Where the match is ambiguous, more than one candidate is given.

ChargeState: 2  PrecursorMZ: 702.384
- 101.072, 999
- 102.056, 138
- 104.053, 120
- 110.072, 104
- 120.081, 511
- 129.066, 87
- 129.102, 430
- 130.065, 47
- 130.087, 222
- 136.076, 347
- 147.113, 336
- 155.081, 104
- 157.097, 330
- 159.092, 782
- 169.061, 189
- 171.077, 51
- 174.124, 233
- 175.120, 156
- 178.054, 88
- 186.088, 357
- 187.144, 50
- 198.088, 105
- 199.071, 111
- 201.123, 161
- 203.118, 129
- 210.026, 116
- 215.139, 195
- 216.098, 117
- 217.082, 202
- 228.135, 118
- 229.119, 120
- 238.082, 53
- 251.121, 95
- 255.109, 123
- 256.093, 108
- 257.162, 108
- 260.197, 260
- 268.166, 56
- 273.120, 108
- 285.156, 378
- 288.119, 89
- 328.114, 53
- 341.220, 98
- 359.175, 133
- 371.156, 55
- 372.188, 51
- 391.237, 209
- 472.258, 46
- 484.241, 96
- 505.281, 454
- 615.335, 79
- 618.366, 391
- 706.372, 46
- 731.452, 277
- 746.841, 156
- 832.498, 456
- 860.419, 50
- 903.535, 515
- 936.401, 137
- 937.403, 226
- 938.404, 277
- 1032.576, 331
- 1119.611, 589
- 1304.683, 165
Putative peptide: VGQSEATLLNMLK
Conf.: confident, 99%
Other candidates: none in contention
PTMs: none; Formula: C60H106N16O20S; Monoisotopic mass: 1402.7490 Da; Bonds covered: 12 of 12; Order not shown by the fragments: none
Fragment matches:
101.072 → imm Q
102.056 → imm E
104.053 → imm M
129.102 → a(2)
130.087 → y(1)-NH3
147.113 → y(1)
157.097 → b(2)
186.088 → internal-GQ
187.144 → internal-TL-CO
198.088 → internal-QS-H2O
199.071 → internal-SE-H2O
215.139 → internal-TL
216.098 → internal-QS
217.082 → internal-SE
228.135 → internal-LN
255.109 → internal-GQS-H2O
257.162 → a(3)
260.197 → y(2)
273.120 → internal-GQS
285.156 → b(3)
288.119 → internal-SEA
341.220 → internal-LLN
359.175 → internal-LNM
372.188 → b(4)
391.237 → y(3)
472.258 → internal-LLNM
505.281 → y(4)
615.335 → y(11)-H2O 2+
618.366 → y(5)
731.452 → y(6)
832.498 → y(7)
903.535 → y(8)
1032.576 → y(9)
1119.611 → y(10)
1304.683 → y(12)

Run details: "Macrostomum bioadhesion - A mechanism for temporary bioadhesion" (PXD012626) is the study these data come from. Species of origin: Macrostomum lignano. Recorded for this sample: strain: DV1; material: tail tissue; extract: deglycosylated. The digesting enzyme was trypsin. Instrument = Q Exactive; fragmentation = HCD.